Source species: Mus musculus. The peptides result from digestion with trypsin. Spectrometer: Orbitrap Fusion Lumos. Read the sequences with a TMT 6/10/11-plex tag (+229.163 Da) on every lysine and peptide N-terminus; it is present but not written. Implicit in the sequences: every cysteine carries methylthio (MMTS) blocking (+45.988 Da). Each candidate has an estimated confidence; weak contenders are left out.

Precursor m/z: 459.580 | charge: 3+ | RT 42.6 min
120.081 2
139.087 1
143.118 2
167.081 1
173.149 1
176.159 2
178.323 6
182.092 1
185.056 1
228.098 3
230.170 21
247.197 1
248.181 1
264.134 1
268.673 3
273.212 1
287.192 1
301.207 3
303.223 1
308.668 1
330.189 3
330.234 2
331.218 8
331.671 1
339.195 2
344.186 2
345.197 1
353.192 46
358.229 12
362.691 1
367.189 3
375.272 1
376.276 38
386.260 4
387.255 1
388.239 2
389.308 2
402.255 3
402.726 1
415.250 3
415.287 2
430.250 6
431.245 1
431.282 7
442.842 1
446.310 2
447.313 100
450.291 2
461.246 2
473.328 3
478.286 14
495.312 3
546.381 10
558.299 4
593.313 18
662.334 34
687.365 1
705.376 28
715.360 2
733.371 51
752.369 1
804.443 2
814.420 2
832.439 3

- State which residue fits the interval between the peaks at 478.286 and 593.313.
  Delta = 115.027; match: aspartate (D) (residue mass 115.027).

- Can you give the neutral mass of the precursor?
  From (m/z − 1.00728) × 3 we get 1375.718 Da.

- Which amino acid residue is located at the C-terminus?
  It is lysine (K).

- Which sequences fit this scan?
  TFDS(+79.97)AVAK
Match confidence: very strong, 99%
Could also be: -

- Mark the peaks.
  [(120.081, "immonium F"), (230.170, "tag ion"), (303.223, "a1"), (331.218, "b1"), (376.276, "y1"), (447.313, "y2"), (450.291, "a2"), (478.286, "b2"), (546.381, "y3"), (593.313, "b3"), (662.334, "b4-H3PO4"), (733.371, "b5-H3PO4"), (832.439, "b6-H3PO4")]